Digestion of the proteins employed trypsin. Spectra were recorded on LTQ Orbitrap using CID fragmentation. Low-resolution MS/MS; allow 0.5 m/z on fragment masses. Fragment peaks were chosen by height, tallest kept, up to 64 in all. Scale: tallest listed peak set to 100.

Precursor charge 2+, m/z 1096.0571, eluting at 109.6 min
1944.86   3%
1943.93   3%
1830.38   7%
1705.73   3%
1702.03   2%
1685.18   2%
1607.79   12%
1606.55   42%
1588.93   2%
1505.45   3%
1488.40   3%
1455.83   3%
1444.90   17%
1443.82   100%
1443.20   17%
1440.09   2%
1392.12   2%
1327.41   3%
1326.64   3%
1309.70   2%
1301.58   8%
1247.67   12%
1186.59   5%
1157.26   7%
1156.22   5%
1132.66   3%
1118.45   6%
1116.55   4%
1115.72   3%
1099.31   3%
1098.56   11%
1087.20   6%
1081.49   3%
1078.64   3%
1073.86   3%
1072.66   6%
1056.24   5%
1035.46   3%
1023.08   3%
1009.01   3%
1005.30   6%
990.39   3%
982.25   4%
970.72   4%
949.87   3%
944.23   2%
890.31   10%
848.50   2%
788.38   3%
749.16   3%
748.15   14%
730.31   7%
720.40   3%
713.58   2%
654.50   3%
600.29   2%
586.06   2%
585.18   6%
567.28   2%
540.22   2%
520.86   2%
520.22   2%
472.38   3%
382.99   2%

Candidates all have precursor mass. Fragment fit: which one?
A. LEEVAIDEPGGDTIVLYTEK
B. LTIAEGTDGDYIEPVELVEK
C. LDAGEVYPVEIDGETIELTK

Option C. Tally of matched b and y ions: 4 for A, 3 for B and 18 for C.

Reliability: secure, 99%
Marked peaks:
1443.82 → y13
1606.55 → y14
1444.90 → y13 13C
748.15 → b7
1247.67 → y11
890.31 → y8
1301.58 → b12
730.31 → b7-H2O
1118.45 → y10
1005.30 → y9
1186.59 → b11
1943.93 → b18
749.16 → b7 13C
1705.73 → y15
944.23 → b9
567.28 → b6-H2O